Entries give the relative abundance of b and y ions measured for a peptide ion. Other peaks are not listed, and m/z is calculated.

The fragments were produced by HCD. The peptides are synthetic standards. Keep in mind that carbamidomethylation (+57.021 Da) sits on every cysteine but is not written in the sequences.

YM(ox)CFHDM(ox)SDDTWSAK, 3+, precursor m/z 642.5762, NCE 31
147.113, 60 <y1>
218.150, 51 <y2>
305.182, 64 <y3>
311.106, 32 <b2>
435.649, 13 <b6^2>
491.261, 17 <y4>
592.309, 32 <y5>
654.762, 39 <y11^2>
667.710, 6 <b10^2>
707.336, 23 <y6>
728.296, 22 <y12^2>
755.264, 7 <b5>
808.311, 100 <y13^2>
822.363, 18 <y7>
881.829, 49 <y14^2>
909.395, 30 <y8>
1056.430, 9 <y9>
1171.457, 13 <y10>

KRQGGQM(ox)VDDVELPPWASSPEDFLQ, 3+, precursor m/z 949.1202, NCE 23
147.076, 43 <y1>
260.160, 17 <y2>
407.229, 2 <y3>
508.751, 2 <b9^2>
566.264, 4 <b10^2>
615.798, 4 <b11^2>
680.320, 18 <b12^2>
736.862, 100 <b13^2>
748.351, 11 <y6>
785.388, 8 <b14^2>
835.383, 3 <y7>
922.415, 3 <y8>
926.954, 11 <b16^2>
962.473, 16 <b17^2>
993.452, 3 <y9>
1005.989, 8 <b18^2>
1049.505, 15 <b19^2>
1162.552, 3 <b21^2>
1220.066, 12 <b22^2>
1276.584, 3 <y11>
1293.600, 15 <b23^2>
1350.142, 19 <b24^2>
1373.637, 15 <y12>
1472.716, 3 <b13>

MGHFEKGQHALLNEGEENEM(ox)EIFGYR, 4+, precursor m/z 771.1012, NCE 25
175.119, 17 <y1>
271.640, 2 <y4^2>
326.128, 7 <b3>
328.182, 2 <y5^2>
338.182, 9 <y2>
395.204, 58 <y3>
450.564, 1 <b12^3>
458.211, 1 <b8^2>
466.221, 11 <y7^2>
473.197, 5 <b4>
488.579, 1 <b13^3>
526.740, 3 <b9^2>
530.742, 4 <y8^2>
531.593, 4 <b14^3>
542.272, 100 <y4>
550.600, 6 <b15^3>
562.259, 8 <b10^2>
587.763, 7 <y9^2>
593.614, 6 <b16^3>
602.239, 3 <b5>
618.801, 11 <b11^2>
636.628, 5 <b17^3>
652.285, 2 <y10^2>
655.356, 35 <y5>
674.643, 6 <b18^3>
675.343, 18 <b12^2>
717.657, 18 <b19^3>
730.334, 4 <b6>
732.364, 16 <b13^2>
766.669, 9 <b20^3>
784.399, 38 <y6>
796.886, 18 <b14^2>
809.683, 12 <b21^3>
825.396, 16 <b15^2>
827.389, 1 <y21^3>
847.378, 2 <b22^3>
889.918, 33 <b16^2>
915.407, 3 <b24^3>
915.414, 3 <b8>
931.434, 19 <y7>
954.439, 23 <b17^2>
1011.460, 12 <b18^2>
1052.473, 1 <b9>
1060.477, 8 <y8>
1075.982, 11 <b19^2>
1123.510, 1 <b10>
1149.499, 3 <b20^2>
1174.520, 7 <y9>
1176.532, 1 <y20^2>
1214.021, 8 <b21^2>
1236.594, 2 <b11>
1270.563, 1 <b22^2>
1303.562, 2 <y10>
1349.678, 2 <b12>
1372.608, 1 <b24^2>

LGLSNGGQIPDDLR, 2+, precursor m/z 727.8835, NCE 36
171.113, 11 <b2>
175.119, 14 <y1>
284.197, 4 <b3>
288.203, 96 <y2>
371.229, 3 <b4>
403.230, 21 <y3>
485.272, 1 <b5>
518.257, 3 <y4>
542.293, 1 <b6>
615.310, 100 <y5>
728.394, 27 <y6>
856.452, 9 <y7>
913.474, 20 <y8>
970.495, 32 <y9>
1084.538, 20 <y10>
1171.570, 21 <y11>
1341.676, 2 <y13>